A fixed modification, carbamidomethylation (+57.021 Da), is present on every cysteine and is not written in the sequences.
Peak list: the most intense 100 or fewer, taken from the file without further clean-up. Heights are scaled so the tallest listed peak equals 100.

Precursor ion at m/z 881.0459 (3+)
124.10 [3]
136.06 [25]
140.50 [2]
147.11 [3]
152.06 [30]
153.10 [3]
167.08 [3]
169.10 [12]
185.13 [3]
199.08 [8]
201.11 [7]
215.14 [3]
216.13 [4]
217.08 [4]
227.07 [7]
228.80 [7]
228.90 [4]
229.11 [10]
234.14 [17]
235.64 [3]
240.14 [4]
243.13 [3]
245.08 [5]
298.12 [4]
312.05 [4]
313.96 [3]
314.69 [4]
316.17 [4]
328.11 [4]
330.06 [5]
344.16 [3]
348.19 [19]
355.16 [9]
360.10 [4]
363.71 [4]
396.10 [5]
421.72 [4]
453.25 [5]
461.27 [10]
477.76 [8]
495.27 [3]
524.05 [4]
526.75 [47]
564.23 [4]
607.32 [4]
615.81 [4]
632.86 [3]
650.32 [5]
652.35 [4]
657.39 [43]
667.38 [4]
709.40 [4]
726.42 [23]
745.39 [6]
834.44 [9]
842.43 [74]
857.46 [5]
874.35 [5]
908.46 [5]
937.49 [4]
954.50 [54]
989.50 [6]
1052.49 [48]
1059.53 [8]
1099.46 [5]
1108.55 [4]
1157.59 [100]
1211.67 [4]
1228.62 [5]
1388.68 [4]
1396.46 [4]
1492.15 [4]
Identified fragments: 147.11 [y1], 234.14 [y2], 348.19 [y3], 461.27 [y4], 657.39 [y6], 1052.49 [y9], 526.75 [y9++], 874.35 [b8], 216.13 [y2-H2O], 726.42 [y7-H3PO4], 363.71 [y7-H3PO4++], 857.46 [y8-H3PO4], 954.50 [y9-H3PO4], 477.76 [y9-H3PO4++], 650.32 [y12-H3PO4++], 344.16 [internal NTQ], 360.10 [internal DED], 396.10 [internal PMS[Phospho]]
Match: IDEDGENTQIEDTEPMS[Phospho]PVLNSK - strong, 90%
Modifications: phosphorylation on S17
Chemical formula: C105H170N27O48PS
Monoisotopic mass: 2640.1150 Da
Precursor error: +0.3 ppm
Bond coverage: 7 of 22
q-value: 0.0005
Organism: Homo sapiens
Order taken from the database: I1-T8, Q9-E14, P15-S17, P18-V19

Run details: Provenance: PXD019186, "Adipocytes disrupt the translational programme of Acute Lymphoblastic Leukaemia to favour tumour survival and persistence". The sample under study is from Homo sapiens. The study asks how bone marrow adipocytes change the signalling of acute lymphoblastic leukaemia cells. Nalm-6 cells were co-cultured with 3T3-L1 adipocytes or pre-adipocytes for 24 or 72 h, then profiled by label-free phosphoproteomics. There were two biological replicates per condition, each injected twice. Sample conditions: strain: Nalm-6; material: leukaemia cells isolated from co-culture; health: acute lymphoblastic leukaemia; medium: RPMI 1640 with 10% FBS; extract: phosphopeptides (TiO2 enrichment). Protease used: trypsin. Instrument = Q Exactive.